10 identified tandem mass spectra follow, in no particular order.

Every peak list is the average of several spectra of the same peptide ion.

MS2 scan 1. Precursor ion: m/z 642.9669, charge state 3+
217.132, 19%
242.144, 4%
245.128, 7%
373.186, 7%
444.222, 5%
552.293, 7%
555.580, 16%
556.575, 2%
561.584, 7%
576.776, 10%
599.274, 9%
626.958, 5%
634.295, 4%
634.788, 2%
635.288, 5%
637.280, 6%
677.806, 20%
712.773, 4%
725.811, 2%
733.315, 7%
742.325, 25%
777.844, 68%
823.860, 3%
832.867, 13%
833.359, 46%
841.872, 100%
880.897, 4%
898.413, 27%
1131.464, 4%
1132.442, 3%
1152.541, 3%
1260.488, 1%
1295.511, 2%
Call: MIQAESDNTNRDEYLK - 99%
Explained intensity: 89%
Peaks accounted for:
| m/z | ion |
|---|---|
| 217.132 | a2 |
| 242.144 | internal-IQ |
| 245.128 | b2 |
| 373.186 | b3 |
| 444.222 | b4 |
| 552.293 | y4 |
| 561.584 | y14^3+ |
| 576.776 | y9^2+ |
| 599.274 | y15^3+ |
| 634.295 | y10^2+ |
| 634.788 | y10^2+ isotope |
| 637.280 | parent-17^3+ |
| 677.806 | y11^2+ |
| 733.315 | y12-18^2+ |
| 742.325 | y12^2+ |
| 777.844 | y13^2+ |
| 832.867 | y14-18^2+ |
| 833.359 | y14-17^2+ |
| 841.872 | y14^2+ |
| 898.413 | y15^2+ |
| 1152.541 | y9 |

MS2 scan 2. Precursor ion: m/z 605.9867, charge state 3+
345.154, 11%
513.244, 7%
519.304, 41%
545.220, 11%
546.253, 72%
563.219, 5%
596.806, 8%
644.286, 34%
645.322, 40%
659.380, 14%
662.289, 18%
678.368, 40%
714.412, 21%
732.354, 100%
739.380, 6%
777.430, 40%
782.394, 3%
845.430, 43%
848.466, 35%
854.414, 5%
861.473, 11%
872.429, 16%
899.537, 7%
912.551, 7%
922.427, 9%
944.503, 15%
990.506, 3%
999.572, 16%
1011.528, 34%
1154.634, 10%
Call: MVNMSVPIVLSVGDAQR - 99%
Explained intensity: 56%
Peaks accounted for:
| m/z | ion |
|---|---|
| 345.154 | b3 |
| 545.220 | b5-18 |
| 546.253 | y5 |
| 563.219 | b5 |
| 644.286 | b6-18 |
| 645.322 | y6 |
| 662.289 | b6 |
| 732.354 | y7 |
| 845.430 | y8 |
| 854.414 | b8-18 |
| 872.429 | b8 |
| 944.503 | y9 |
| 1154.634 | y11 |

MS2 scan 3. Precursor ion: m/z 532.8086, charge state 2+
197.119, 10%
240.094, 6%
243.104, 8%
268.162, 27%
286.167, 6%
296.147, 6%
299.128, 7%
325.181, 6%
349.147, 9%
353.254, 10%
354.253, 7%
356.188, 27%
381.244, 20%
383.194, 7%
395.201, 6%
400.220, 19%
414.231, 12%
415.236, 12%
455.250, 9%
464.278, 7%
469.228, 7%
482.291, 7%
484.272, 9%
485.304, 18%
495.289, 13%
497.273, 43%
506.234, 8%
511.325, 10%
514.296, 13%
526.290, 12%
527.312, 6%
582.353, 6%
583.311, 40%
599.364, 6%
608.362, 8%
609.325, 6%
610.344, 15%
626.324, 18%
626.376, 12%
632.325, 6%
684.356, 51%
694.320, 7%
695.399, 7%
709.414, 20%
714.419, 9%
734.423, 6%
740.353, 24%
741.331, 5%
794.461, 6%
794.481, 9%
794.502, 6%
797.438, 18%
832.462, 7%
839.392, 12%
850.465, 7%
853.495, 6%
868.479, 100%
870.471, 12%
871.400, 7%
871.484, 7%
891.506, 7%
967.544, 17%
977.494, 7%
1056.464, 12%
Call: PVALTGAVLSH - 99%
Explained intensity: 50%
Peaks accounted for:
| m/z | ion |
|---|---|
| 243.104 | y2 |
| 268.162 | b3 |
| 286.167 | internal-ALT |
| 353.254 | a4 |
| 356.188 | y3 |
| 381.244 | b4 |
| 455.250 | y4 |
| 464.278 | b5-18 |
| 482.291 | b5 |
| 484.272 | y10^2+ |
| 526.290 | y5 |
| 582.353 | a7 |
| 583.311 | y6 |
| 610.344 | b7 |
| 684.356 | y7 |
| 709.414 | b8 |
| 797.438 | y8 |
| 850.465 | y9-18 |
| 868.479 | y9 |
| 891.506 | b10-18 |
| 967.544 | y10 |

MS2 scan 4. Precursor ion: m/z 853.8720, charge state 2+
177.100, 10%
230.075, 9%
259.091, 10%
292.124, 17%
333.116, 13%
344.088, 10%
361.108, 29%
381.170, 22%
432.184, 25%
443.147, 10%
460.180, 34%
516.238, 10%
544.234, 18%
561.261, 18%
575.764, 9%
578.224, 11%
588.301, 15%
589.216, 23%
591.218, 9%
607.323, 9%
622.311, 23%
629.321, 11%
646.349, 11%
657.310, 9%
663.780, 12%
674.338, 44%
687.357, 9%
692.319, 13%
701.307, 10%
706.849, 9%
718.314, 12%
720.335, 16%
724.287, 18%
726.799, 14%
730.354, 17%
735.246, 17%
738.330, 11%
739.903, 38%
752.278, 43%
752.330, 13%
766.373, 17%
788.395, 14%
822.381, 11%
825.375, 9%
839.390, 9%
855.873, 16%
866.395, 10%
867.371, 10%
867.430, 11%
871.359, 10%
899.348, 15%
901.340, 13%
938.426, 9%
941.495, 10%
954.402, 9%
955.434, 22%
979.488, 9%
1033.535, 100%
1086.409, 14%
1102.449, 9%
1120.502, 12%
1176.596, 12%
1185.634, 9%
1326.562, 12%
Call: NDMVEYFGEQLSGFA - 99%
Explained intensity: 35%
Peaks accounted for:
| m/z | ion |
|---|---|
| 230.075 | b2 |
| 292.124 | internal-SGF |
| 333.116 | a3 |
| 344.088 | b3-17 |
| 361.108 | b3 |
| 381.170 | y4 |
| 432.184 | a4 |
| 443.147 | b4-17 |
| 460.180 | b4 |
| 589.216 | b5 |
| 622.311 | y6 |
| 724.287 | a6 |
| 735.246 | b6-17 |
| 752.278 | b6 |
| 871.359 | a7 |
| 899.348 | b7 |
| 938.426 | y9-17 |
| 955.434 | y9 |
| 1326.562 | b11 |

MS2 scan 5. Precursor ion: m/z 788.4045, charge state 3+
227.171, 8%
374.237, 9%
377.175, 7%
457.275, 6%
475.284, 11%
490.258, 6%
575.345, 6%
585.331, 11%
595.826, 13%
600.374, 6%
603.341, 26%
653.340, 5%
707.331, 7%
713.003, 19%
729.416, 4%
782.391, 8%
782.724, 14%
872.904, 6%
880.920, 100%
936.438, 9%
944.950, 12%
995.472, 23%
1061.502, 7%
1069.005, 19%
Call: LLFTQPNDEDPLNHEAAAVLR - 90%
Explained intensity: 94%
Peaks accounted for:
| m/z | ion |
|---|---|
| 227.171 | b2 |
| 374.237 | b3 |
| 377.175 | internal-FTQ |
| 457.275 | b4-18 |
| 475.284 | b4 |
| 490.258 | internal-LFTQ |
| 575.345 | a5 |
| 585.331 | b5-18 |
| 595.826 | y11^2+ |
| 600.374 | y6 |
| 603.341 | b5 |
| 653.340 | y12^2+ |
| 713.003 | y19^3+ |
| 729.416 | y7 |
| 782.391 | parent-18^3+ |
| 782.724 | parent-17^3+ |
| 880.920 | y16^2+ |
| 936.438 | y17-17^2+ |
| 944.950 | y17^2+ |
| 995.472 | y18^2+ |
| 1069.005 | y19^2+ |

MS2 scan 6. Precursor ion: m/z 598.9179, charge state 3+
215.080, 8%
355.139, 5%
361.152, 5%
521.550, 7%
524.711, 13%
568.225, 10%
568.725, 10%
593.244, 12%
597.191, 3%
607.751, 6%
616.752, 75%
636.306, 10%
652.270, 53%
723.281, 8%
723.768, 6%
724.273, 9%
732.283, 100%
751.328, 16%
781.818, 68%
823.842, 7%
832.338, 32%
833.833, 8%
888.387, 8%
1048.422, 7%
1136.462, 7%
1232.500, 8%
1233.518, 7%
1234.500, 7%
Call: MTVC(+57.02)APSC(+57.02)HDC(+57.02)STLR - 99%
Explained intensity: 91%
Peaks accounted for:
| m/z | ion |
|---|---|
| 215.080 | b2-18 |
| 361.152 | internal-TVC(+57.02) |
| 521.550 | y13^3+ |
| 524.711 | y8^2+ |
| 568.225 | y9^2+ |
| 568.725 | y9^2+ isotope |
| 597.191 | internal-PSC(+57.02)HD |
| 607.751 | y10-18^2+ |
| 616.752 | y10^2+ |
| 636.306 | y5 |
| 652.270 | y11^2+ |
| 723.281 | y12-18^2+ |
| 723.768 | y12-17^2+ |
| 724.273 | y12-17^2+ isotope |
| 732.283 | y12^2+ |
| 751.328 | y6 |
| 781.818 | y13^2+ |
| 832.338 | y14^2+ |
| 888.387 | y7 |
| 1048.422 | y8 |
| 1232.500 | y10 |
| 1233.518 | y10 isotope |

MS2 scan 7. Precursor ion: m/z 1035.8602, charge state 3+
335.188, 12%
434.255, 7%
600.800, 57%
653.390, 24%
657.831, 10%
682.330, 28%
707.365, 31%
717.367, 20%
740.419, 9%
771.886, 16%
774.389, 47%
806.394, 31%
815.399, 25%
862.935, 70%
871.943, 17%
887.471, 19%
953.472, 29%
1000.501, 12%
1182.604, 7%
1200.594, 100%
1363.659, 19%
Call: LLGQQISMESINVESLYPSELGPDAVSTK - 90%
Explained intensity: 49%
Peaks accounted for:
| m/z | ion |
|---|---|
| 335.188 | y3 |
| 434.255 | y4 |
| 600.800 | y12^2+ |
| 653.390 | b6 |
| 682.330 | y13^2+ |
| 717.367 | y7 |
| 740.419 | b7 |
| 774.389 | y8 |
| 887.471 | y9 |
| 953.472 | y18^2+ |
| 1000.501 | b9 |
| 1182.604 | b11-18 |
| 1363.659 | y13 |

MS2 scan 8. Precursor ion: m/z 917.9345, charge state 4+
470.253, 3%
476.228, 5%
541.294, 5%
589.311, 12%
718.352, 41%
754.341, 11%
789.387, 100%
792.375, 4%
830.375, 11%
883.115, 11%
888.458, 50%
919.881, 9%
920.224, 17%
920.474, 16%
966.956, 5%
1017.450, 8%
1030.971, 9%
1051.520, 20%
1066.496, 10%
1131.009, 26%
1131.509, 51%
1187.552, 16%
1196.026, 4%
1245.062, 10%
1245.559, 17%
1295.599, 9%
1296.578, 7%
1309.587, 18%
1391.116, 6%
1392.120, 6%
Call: NIEIAVMTHEDGLHELEEAEIDEYVAEIEAEK - 90%
Explained intensity: 83%
Peaks accounted for:
| m/z | ion |
|---|---|
| 470.253 | b4 |
| 476.228 | y4 |
| 541.294 | b5 |
| 589.311 | y5 |
| 718.352 | y6 |
| 754.341 | b20^3+ |
| 789.387 | y7 |
| 830.375 | b22^3+ |
| 888.458 | y8 |
| 1030.971 | b18^2+ |
| 1051.520 | y9 |
| 1066.496 | b19^2+ |
| 1131.009 | b20^2+ |
| 1131.509 | b20^2+ isotope |
| 1187.552 | b21^2+ |
| 1245.062 | b22^2+ |
| 1245.559 | b22^2+ isotope |
| 1295.599 | y11 |
| 1309.587 | b23^2+ |
| 1391.116 | b24^2+ |

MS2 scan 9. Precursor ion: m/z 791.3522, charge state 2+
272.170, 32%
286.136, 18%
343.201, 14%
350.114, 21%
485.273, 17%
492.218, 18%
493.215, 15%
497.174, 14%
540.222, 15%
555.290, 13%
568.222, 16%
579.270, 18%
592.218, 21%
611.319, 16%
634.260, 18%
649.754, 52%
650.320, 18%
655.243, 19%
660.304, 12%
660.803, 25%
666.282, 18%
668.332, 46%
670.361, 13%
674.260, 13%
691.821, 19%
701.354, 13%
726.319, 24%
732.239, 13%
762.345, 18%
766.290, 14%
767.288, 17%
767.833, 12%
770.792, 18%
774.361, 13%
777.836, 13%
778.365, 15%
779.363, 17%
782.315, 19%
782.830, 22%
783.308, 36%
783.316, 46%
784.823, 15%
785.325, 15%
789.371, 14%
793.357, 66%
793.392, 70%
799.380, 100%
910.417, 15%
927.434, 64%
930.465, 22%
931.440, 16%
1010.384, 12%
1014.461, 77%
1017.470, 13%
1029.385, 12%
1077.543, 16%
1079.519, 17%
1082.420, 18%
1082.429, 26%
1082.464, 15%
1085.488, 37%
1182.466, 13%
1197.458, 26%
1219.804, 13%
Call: MMSFASQMGGPGGAPR - 99%
Explained intensity: 42%
Peaks accounted for:
| m/z | ion |
|---|---|
| 272.170 | y2 |
| 343.201 | y3 |
| 350.114 | b3 |
| 497.174 | b4 |
| 540.222 | a5 |
| 568.222 | b5 |
| 611.319 | y7 |
| 655.243 | b6 |
| 660.304 | y14^2+ |
| 668.332 | y8 |
| 766.290 | b7-17 |
| 782.315 | parent-18^2+ |
| 782.830 | parent-17^2+ |
| 783.316 | b7 |
| 799.380 | y9 |
| 910.417 | y10-17 |
| 927.434 | y10 |
| 1010.384 | b10-18 |
| 1014.461 | y11 |
| 1085.488 | y12 |
| 1182.466 | b12 |

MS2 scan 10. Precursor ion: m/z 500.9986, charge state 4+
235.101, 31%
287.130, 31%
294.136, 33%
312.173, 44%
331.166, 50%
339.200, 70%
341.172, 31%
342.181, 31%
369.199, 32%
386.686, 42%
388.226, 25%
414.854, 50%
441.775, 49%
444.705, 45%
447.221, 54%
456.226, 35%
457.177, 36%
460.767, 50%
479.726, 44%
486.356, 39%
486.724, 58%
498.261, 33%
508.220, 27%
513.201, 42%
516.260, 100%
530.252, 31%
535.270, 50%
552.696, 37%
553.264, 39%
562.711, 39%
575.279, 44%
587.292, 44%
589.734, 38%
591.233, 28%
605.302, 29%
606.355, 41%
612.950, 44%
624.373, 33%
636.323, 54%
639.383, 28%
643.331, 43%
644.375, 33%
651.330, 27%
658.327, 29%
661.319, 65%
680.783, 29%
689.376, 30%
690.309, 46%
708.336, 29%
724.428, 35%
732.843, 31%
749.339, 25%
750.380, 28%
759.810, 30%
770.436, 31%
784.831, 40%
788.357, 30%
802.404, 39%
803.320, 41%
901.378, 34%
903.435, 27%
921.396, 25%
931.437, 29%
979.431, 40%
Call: PQLIATFNHYNDAFGHR - 90%
Explained intensity: 19%
Peaks accounted for:
| m/z | ion |
|---|---|
| 312.173 | y2 |
| 339.200 | b3 |
| 369.199 | y3 |
| 498.261 | y4-18 |
| 516.260 | y4 |
| 587.292 | y5 |
| 606.355 | b6-18 |
| 624.373 | b6 |
| 680.783 | y11-17^2+ |
| 979.431 | y8 |

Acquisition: Sample organism: Zea mays. Note that fragmentation was by CID.